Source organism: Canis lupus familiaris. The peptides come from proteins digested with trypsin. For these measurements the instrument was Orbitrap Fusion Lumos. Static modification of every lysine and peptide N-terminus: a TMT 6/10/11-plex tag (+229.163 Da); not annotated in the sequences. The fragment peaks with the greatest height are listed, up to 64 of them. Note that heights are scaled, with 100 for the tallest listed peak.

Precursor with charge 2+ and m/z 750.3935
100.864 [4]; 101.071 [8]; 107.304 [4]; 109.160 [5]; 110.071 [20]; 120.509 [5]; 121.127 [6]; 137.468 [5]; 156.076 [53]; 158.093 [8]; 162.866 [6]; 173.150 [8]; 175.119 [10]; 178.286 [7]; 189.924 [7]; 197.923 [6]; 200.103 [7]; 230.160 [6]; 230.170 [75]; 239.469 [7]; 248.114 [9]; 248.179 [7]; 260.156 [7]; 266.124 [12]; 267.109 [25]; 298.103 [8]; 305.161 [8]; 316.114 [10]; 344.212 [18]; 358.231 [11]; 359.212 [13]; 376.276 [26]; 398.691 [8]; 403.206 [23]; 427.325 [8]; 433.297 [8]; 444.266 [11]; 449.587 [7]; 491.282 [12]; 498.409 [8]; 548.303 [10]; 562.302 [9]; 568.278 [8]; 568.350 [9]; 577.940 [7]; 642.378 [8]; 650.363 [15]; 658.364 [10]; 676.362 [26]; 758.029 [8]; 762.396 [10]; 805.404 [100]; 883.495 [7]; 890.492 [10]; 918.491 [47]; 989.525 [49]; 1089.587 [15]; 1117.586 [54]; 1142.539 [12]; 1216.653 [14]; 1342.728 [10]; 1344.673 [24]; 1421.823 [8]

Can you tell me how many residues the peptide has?
Number of residues: 11.

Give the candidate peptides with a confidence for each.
{"NFGQELAQVQH": "high"}

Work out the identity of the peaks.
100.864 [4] [unknown]; 101.071 [8] [imm(Q)]; 107.304 [4] [unknown]; 109.160 [5] [unknown]; 110.071 [20] [imm(H)]; 120.509 [5] [unknown]; 121.127 [6] [unknown]; 137.468 [5] [unknown]; 156.076 [53] [y1]; 158.093 [8] [unknown]; 162.866 [6] [unknown]; 173.150 [8] [unknown]; 175.119 [10] [unknown]; 178.286 [7] [unknown]; 189.924 [7] [unknown]; 197.923 [6] [unknown]; 200.103 [7] [internal AQ]; 230.160 [6] [unknown]; 230.170 [75] [cleaved tag]; 239.469 [7] [unknown]; 248.114 [9] [unknown]; 248.179 [7] [unknown]; 260.156 [7] [unknown]; 266.124 [12] [y2-H2O]; 267.109 [25] [y2-NH3]; 298.103 [8] [unknown]; 305.161 [8] [unknown]; 316.114 [10] [unknown]; 344.212 [18] [b1]; 358.231 [11] [unknown]; 359.212 [13] [unknown]; 376.276 [26] [unknown]; 398.691 [8] [unknown]; 403.206 [23] [unknown]; 427.325 [8] [unknown]; 433.297 [8] [unknown]; 444.266 [11] [unknown]; 449.587 [7] [unknown]; 491.282 [12] [b2]; 498.409 [8] [unknown]; 548.303 [10] [b3]; 562.302 [9] [unknown]; 568.278 [8] [unknown]; 568.350 [9] [unknown]; 577.940 [7] [unknown]; 642.378 [8] [unknown]; 650.363 [15] [unknown]; 658.364 [10] [unknown]; 676.362 [26] [b4]; 758.029 [8] [unknown]; 762.396 [10] [unknown]; 805.404 [100] [b5]; 883.495 [7] [unknown]; 890.492 [10] [a6]; 918.491 [47] [b6]; 989.525 [49] [b7]; 1089.587 [15] [a8]; 1117.586 [54] [b8]; 1142.539 [12] [unknown]; 1216.653 [14] [b9]; 1342.728 [10] [unknown]; 1344.673 [24] [unknown]; 1421.823 [8] [unknown]